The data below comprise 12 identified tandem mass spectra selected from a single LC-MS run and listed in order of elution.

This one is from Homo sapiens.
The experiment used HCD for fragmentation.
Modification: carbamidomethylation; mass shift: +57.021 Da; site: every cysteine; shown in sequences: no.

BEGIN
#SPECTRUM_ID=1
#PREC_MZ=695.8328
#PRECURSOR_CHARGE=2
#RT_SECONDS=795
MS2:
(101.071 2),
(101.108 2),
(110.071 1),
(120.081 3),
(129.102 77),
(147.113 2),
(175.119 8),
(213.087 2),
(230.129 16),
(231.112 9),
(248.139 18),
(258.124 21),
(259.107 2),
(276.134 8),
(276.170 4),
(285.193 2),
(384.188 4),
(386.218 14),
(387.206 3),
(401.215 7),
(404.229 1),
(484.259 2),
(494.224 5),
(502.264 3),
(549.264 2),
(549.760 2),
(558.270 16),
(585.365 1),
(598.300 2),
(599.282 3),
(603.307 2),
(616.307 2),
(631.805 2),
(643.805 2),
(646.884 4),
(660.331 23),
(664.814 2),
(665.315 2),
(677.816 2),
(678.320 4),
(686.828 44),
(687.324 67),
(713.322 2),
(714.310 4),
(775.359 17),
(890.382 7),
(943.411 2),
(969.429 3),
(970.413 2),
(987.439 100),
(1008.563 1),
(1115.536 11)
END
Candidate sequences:
#1 QFKPDDGTTPER: 99%
Ion assignments: a1 (101.071), imm K (101.108), imm F (120.081), y1 (175.119), internal PD (213.087), a2 (248.139), b2-H2O (258.124), b2-NH3 (259.107), b2 (276.134), internal FK (276.170), y3-NH3 (384.188), b3-H2O (386.218), b3-NH3 (387.206), y3 (401.215), b3 (404.229), b4-NH3 (484.259), y9^2+ (494.224), y4 (502.264), y10-H2O^2+ (549.264), y10-NH3^2+ (549.760), y10^2+ (558.270), b5-H2O (598.300), b5-NH3 (599.282), y5 (603.307), b5 (616.307), y11^2+ (631.805), y6 (660.331), precursor-H2O^2+ (686.828), precursor-NH3^2+ (687.324), b6-H2O (713.322), b6-NH3 (714.310), y7 (775.359), y8 (890.382), y9-H2O (969.429), y9-NH3 (970.413), y9 (987.439), y10 (1115.536)

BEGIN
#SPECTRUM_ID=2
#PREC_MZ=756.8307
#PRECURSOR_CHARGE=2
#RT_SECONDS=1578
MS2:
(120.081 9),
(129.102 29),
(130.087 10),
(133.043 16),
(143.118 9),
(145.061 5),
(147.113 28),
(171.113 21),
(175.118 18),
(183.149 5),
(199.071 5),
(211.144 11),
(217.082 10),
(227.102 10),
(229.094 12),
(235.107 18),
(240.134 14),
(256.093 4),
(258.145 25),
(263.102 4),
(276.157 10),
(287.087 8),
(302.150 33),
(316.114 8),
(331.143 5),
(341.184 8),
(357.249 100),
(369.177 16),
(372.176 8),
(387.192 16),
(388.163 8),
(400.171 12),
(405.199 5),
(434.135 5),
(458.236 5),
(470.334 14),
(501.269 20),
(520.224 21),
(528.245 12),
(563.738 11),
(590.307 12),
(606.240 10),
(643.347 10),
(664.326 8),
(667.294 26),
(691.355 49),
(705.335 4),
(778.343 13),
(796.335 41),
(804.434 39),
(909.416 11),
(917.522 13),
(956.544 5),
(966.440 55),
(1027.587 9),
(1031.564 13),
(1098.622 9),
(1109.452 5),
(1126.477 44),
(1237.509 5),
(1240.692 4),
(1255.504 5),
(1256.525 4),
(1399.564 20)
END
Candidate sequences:
#1 LGSECGIEFDEEK: 99%
Ion assignments: imm F (120.081), y1-H2O (129.102), y1-NH3 (130.087), imm C(cam) (133.043), a2 (143.118), internal GS (145.061), y1 (147.113), b2 (171.113), internal SE-H2O (199.071), internal SE (217.082), internal FD-CO (235.107), b3-H2O (240.134), b3 (258.145), internal FD (263.102), y2 (276.157), internal CGI (331.143), b4-H2O (369.177), b4 (387.192), y3 (405.199), internal GSEC (434.135), y4 (520.224), y9^2+ (563.738), y5 (667.294), y6 (796.335), y7 (909.416), y8 (966.440), y9-NH3 (1109.452), y9 (1126.477), b11 (1237.509), y10 (1255.504), y12 (1399.564)

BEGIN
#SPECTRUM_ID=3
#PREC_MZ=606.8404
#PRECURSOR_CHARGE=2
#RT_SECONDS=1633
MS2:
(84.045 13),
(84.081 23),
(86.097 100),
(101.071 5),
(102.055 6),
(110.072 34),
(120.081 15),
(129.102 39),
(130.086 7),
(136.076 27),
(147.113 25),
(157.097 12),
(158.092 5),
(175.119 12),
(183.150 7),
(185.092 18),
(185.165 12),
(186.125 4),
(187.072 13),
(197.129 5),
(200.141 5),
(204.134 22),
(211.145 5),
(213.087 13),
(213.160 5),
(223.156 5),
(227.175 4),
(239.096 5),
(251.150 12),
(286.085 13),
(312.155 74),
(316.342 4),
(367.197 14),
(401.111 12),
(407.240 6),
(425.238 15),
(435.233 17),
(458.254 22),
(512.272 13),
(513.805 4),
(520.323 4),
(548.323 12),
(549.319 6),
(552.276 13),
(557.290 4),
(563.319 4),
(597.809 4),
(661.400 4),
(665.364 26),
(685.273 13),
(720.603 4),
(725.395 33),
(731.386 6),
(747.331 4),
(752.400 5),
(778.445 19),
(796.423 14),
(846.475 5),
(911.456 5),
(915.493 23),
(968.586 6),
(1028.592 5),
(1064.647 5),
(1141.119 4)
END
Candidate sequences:
#1 SPLHILGQYGK: 99%
Ion assignments: imm Q-NH3 (84.045), imm K-NH3 (84.081), imm L/I (86.097), imm Q (101.071), imm H (110.072), y1-H2O (129.102), y1-NH3 (130.086), imm Y (136.076), y1 (147.113), a2 (157.097), internal PL-CO (183.150), b2 (185.092), y2-H2O (186.125), y2 (204.134), internal PL (211.145), internal LH-CO (223.156), internal IL (227.175), internal LH (251.150), y3 (367.197), a4 (407.240), b4 (435.233), y8^2+ (458.254), a5 (520.323), b5 (548.323), y5 (552.276), y10^2+ (563.319), b6 (661.400), y6 (665.364), y7 (778.445), b8 (846.475), y8 (915.493), y9 (1028.592)

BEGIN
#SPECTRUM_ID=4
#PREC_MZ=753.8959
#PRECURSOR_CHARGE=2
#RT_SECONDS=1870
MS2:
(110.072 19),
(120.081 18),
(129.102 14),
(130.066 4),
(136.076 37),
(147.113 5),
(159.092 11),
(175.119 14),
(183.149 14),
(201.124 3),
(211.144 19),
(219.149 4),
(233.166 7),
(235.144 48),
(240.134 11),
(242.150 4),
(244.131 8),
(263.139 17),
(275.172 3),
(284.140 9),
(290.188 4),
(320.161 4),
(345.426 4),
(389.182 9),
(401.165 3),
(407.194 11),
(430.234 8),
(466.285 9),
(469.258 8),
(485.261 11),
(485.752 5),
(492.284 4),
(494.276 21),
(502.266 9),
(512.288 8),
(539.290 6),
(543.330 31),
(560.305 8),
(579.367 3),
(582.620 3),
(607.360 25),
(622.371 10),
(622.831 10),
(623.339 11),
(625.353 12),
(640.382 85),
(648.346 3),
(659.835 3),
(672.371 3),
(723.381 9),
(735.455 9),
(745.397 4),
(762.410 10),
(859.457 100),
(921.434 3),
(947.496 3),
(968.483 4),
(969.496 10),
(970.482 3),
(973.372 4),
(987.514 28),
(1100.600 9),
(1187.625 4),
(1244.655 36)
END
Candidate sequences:
#1 YVGSIQPHGVFFR: 99%
Ion assignments: imm H (110.072), imm F (120.081), imm Y (136.076), y1 (175.119), internal SI (201.124), a2 (235.144), internal IQ (242.150), internal VGS (244.131), b2 (263.139), b3 (320.161), b4-H2O (389.182), b4 (407.194), y7^2+ (430.234), y3 (469.258), y8-NH3^2+ (485.752), b5-H2O (502.266), y11^2+ (622.831), y5 (625.353), b6 (648.346), y12^2+ (672.371), b7 (745.397), y6 (762.410), y7 (859.457), y8-NH3 (970.482), y8 (987.514), y9 (1100.600), y10 (1187.625), y11 (1244.655)

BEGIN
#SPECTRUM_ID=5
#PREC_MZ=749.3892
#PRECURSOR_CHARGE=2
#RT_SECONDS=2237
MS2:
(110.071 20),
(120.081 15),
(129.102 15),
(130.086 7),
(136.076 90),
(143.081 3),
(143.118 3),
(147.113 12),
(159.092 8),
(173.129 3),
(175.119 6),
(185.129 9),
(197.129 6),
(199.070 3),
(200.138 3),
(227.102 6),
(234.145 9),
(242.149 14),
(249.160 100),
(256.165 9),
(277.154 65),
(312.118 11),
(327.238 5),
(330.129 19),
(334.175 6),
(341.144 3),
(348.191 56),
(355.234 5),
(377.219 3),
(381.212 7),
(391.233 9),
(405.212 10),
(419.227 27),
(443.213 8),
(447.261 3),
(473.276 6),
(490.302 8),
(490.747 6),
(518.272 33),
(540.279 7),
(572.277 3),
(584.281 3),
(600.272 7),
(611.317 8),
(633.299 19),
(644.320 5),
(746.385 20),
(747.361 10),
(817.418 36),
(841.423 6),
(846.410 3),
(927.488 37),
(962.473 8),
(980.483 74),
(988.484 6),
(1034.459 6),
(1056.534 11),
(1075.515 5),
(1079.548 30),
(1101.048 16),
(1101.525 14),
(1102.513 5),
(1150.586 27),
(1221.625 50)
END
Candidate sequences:
#1 YLAAVYALDHFSK: 99%
Ion assignments: imm H (110.071), imm F (120.081), y1-H2O (129.102), y1-NH3 (130.086), imm Y (136.076), internal AA (143.081), y1 (147.113), internal LA (185.129), y2 (234.145), internal AAV (242.149), a2 (249.160), internal LAA (256.165), b2 (277.154), internal AVY (334.175), b3 (348.191), internal LAAV (355.234), y3 (381.212), a4 (391.233), internal AAVY (405.212), b4 (419.227), internal VYAL (447.261), y8^2+ (490.747), y4 (518.272), y9^2+ (540.279), y11^2+ (611.317), y5 (633.299), y6 (746.385), y7 (817.418), y8-H2O (962.473), y8 (980.483), y9 (1079.548), y10 (1150.586), y11 (1221.625)

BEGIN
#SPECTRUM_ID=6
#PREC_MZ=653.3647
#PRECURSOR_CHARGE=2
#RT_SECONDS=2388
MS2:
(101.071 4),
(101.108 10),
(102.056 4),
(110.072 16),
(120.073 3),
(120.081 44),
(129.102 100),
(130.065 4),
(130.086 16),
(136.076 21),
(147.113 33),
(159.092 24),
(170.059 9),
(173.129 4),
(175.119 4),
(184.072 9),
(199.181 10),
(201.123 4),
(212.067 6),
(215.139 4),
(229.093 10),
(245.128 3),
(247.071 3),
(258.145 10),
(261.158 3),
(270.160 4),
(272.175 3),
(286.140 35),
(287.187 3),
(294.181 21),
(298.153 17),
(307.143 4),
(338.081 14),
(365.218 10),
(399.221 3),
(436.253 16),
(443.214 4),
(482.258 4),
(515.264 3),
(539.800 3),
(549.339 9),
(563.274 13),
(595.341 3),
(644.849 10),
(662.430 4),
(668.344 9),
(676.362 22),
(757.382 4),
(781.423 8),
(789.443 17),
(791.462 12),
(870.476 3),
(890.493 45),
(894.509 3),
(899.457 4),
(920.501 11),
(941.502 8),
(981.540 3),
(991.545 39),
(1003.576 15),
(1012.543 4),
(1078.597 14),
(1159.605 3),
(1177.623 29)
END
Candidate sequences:
#1 KWAEELIAAFK: 99%
Ion assignments: a1 (101.108), imm E (102.056), imm F (120.081), y1-H2O (129.102), y1-NH3 (130.086), y1 (147.113), imm W (159.092), a2 (287.187), y2 (294.181), b2-NH3 (298.153), y3 (365.218), y4 (436.253), internal AEEL (443.214), b4 (515.264), y5 (549.339), precursor-NH3^2+ (644.849), y6 (662.430), b6 (757.382), y7 (791.462), b7 (870.476), y8 (920.501), b8 (941.502), y9 (991.545), b9 (1012.543), b10 (1159.605), y10 (1177.623)

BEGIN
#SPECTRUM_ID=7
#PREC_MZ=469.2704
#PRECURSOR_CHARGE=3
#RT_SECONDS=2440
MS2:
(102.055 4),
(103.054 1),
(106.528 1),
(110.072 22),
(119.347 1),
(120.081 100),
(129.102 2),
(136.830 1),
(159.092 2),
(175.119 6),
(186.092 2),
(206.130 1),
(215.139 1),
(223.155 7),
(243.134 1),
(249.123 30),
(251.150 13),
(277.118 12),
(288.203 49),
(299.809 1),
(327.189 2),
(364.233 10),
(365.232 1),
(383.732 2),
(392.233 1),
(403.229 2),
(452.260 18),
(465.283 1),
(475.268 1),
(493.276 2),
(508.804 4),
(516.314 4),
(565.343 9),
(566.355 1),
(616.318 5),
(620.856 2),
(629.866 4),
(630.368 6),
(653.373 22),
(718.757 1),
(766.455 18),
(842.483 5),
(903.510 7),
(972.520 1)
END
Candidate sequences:
#1 FELLHLHLDLR: 99%
Ion assignments: imm E (102.055), imm H (110.072), imm F (120.081), y1 (175.119), internal EL-CO (215.139), internal LH-CO (223.155), internal EL (243.134), a2 (249.123), internal LH (251.150), b2 (277.118), y2 (288.203), y5^2+ (327.189), internal LLH (364.233), y6^2+ (383.732), y3 (403.229), y7^2+ (452.260), internal ELLH (493.276), y8^2+ (508.804), y4 (516.314), y9^2+ (565.343), y10-H2O^2+ (620.856), y10^2+ (629.866), y10^2+ 13C (630.368), y5 (653.373), y6 (766.455), y7 (903.510)

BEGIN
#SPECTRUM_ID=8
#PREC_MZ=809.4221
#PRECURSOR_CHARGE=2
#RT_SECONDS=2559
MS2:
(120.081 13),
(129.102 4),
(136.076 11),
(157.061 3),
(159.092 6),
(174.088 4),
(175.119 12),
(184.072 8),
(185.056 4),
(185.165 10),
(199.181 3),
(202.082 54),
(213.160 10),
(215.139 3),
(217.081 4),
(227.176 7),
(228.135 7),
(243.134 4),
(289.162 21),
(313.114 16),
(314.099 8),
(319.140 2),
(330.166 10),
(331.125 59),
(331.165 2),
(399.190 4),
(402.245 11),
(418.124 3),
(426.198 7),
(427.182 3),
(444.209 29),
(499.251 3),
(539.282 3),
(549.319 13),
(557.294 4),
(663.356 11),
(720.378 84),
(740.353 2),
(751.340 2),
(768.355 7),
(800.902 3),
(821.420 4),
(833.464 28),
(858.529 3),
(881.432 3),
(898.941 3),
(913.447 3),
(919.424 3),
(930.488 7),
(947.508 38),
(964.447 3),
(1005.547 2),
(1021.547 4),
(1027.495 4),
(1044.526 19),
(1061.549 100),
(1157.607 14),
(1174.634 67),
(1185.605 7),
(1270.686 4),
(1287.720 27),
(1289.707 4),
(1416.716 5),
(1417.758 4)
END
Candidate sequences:
#1 NSELLNNLGNFINR: 99%
Ion assignments: imm F (120.081), a2 (174.088), y1 (175.119), b2-H2O (184.072), b2-NH3 (185.056), internal LL-CO (199.181), b2 (202.082), internal EL-CO (215.139), internal SE (217.081), internal LL (227.176), internal LN (228.135), internal EL (243.134), y2 (289.162), b3-H2O (313.114), b3-NH3 (314.099), internal GNF (319.140), internal SEL (330.166), b3 (331.125), y3 (402.245), b4-H2O (426.198), b4-NH3 (427.182), b4 (444.209), b5-H2O (539.282), y4 (549.319), b5 (557.294), y5 (663.356), y6 (720.378), b7-NH3 (768.355), precursor-NH3^2+ (800.902), y7 (833.464), b8-NH3 (881.432), y8-NH3 (930.488), y8 (947.508), y9-NH3 (1044.526), y9 (1061.549), y10-NH3 (1157.607), y10 (1174.634), y11-NH3 (1270.686), y11 (1287.720)

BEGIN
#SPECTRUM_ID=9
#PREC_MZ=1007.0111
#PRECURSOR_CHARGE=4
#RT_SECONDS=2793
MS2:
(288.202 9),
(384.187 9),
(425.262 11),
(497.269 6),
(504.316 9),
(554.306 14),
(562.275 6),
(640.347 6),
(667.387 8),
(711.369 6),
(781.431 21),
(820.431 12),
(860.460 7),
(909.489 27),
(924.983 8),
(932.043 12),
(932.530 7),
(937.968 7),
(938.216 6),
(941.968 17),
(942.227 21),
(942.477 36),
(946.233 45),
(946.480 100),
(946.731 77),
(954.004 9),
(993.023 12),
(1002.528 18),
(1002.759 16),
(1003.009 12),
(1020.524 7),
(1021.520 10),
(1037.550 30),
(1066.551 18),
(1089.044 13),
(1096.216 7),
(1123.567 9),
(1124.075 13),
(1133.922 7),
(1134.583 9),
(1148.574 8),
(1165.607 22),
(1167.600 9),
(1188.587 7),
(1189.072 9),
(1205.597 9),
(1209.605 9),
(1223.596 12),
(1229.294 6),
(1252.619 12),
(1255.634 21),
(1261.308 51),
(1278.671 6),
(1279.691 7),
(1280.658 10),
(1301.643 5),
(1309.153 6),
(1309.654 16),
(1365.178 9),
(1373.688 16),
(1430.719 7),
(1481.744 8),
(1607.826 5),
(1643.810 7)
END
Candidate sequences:
#1 EIPASQLSHVSESVNNSIFHQIAEQLQQQNLEHLR via the M+1 peak: 85%
#2 other: 15%
Ion assignments: y2 (288.202), internal PASQ (384.187), y3 (425.262), internal PASQL (497.269), y4 (554.306), y5 (667.387), y17^3+ (711.369), y6 (781.431), y14^2+ (860.460), y7 (909.489), b18-H2O^2+ (937.968), y33^4+ (946.233), y33^4+ 13C (946.480), y33^4+ 13C2 (946.731), y16^2+ (993.023), y8 (1037.550), y17^2+ (1066.551), b20^2+ (1089.044), y9-NH3 (1148.574), y9 (1165.607), b22^2+ (1209.605), y33^3+ (1261.308), y21^2+ (1280.658), b24^2+ (1309.654), b25-NH3^2+ (1365.178), b25^2+ (1373.688), y25^2+ (1481.744)

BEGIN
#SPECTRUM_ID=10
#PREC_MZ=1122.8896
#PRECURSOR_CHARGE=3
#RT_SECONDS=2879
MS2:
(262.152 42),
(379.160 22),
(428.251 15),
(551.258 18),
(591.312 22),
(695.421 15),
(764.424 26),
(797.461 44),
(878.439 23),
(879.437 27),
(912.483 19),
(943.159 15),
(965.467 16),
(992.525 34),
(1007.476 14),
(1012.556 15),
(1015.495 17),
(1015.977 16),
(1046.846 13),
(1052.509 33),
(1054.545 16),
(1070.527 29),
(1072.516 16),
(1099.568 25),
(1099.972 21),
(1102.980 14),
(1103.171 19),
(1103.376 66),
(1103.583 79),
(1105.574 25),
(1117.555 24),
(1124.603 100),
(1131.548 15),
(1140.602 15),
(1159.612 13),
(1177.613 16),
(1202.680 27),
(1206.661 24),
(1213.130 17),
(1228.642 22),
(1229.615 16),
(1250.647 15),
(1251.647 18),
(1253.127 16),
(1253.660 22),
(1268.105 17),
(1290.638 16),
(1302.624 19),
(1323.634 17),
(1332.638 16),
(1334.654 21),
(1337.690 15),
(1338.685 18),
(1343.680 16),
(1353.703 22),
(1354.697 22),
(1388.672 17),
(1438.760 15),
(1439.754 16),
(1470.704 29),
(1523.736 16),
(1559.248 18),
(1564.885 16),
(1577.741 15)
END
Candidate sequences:
#1 VISQYLQSTHAPTHSDYTMTLLDLFEVEK: 90%
Ion assignments: internal SQY (379.160), b4 (428.251), b5 (591.312), y6 (764.424), y7 (879.437), y8 (992.525), b18^2+ (1015.495), b20^2+ (1131.548), y10 (1206.661), b11 (1228.642), y22^2+ (1268.105), y23-NH3^2+ (1323.634), y11 (1337.690), y11 13C (1338.685), y24^2+ (1388.672), y12 (1438.760), y12 13C (1439.754), y27^2+ (1577.741)

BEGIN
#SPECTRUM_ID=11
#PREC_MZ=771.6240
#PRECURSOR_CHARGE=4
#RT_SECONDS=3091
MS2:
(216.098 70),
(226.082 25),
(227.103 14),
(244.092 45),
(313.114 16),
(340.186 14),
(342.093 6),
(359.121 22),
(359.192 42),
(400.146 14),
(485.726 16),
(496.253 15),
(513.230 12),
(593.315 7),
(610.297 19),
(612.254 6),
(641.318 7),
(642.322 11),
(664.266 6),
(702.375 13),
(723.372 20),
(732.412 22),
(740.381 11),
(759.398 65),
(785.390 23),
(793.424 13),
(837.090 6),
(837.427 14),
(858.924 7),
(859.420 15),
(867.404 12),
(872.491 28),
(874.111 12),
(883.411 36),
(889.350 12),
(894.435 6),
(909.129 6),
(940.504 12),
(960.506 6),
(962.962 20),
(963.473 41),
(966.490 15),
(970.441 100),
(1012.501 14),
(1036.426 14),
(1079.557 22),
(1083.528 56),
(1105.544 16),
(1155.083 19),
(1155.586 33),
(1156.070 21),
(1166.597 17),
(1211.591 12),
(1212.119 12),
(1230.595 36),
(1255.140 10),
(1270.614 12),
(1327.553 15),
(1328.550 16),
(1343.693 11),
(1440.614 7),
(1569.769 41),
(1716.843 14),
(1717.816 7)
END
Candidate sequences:
#1 NEDSQSIVWVHAFPELFLSCLNHPDK via the M+1 peak: 90%
Ion assignments: a2 (216.098), b2-H2O (226.082), internal PE (227.103), b2 (244.092), internal PEL (340.186), b3-NH3 (342.093), b3 (359.121), y3 (359.192), y8^2+ (485.726), y4 (496.253), y5 (610.297), y16^3+ (642.322), y6 (723.372), y13^2+ (785.390), y21^3+ (837.090), y21^3+ 13C (837.427), y14^2+ (858.924), y14^2+ 13C (859.420), y7 (883.411), y15^2+ (894.435), y16^2+ (962.962), y8 (970.441), y17^2+ (1012.501), y9 (1083.528), y18^2+ (1105.544), y19^2+ (1155.083), y19^2+ 13C (1155.586), y10 (1230.595), y21^2+ (1255.140), y11 (1343.693), y13 (1569.769), y14 (1716.843)

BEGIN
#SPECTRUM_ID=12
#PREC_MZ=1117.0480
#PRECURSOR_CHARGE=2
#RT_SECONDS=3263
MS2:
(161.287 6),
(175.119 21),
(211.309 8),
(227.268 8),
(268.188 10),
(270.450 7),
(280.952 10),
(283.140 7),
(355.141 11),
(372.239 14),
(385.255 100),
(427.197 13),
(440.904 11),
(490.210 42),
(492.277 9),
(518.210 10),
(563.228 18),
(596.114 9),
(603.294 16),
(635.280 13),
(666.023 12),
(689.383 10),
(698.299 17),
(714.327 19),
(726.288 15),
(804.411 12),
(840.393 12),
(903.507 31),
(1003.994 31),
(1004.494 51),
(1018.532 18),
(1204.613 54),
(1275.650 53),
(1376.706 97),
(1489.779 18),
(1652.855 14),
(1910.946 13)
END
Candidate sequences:
#1 QPPPCYLTAWDGSNFLPLR via the M+1 peak: 90%
Ion assignments: y1 (175.119), internal PPC (355.141), y3 (385.255), internal PPCY (518.210), b5-NH3 (563.228), b6-NH3 (726.288), y8 (903.507), y17^2+ (1003.994), y17^2+ 13C (1004.494), y9 (1018.532), y10 (1204.613), y11 (1275.650), y12 (1376.706), y13 (1489.779), y14 (1652.855)